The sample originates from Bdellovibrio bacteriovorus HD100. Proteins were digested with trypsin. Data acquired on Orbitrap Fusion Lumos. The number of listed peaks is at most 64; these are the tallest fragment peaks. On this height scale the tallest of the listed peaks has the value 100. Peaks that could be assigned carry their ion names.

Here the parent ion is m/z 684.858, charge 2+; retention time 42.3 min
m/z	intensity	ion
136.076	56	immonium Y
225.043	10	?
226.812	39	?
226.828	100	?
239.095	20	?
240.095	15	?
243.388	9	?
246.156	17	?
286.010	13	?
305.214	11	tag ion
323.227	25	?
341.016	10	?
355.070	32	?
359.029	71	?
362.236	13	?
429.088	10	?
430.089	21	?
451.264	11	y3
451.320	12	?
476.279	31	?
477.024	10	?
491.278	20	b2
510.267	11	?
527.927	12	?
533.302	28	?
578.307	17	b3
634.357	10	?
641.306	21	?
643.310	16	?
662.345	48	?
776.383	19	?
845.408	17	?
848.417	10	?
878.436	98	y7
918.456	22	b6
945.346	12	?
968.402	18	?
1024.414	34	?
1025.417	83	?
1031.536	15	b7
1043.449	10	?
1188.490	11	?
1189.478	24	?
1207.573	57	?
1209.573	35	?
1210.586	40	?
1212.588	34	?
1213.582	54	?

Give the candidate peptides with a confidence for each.
[TMTpro]-ADSPNEIYR (good)

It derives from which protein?
Putative secreted protein (Bd3024, Q6MIX1), residues 272 to 280.

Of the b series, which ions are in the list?
b2, b3, b6 and b7.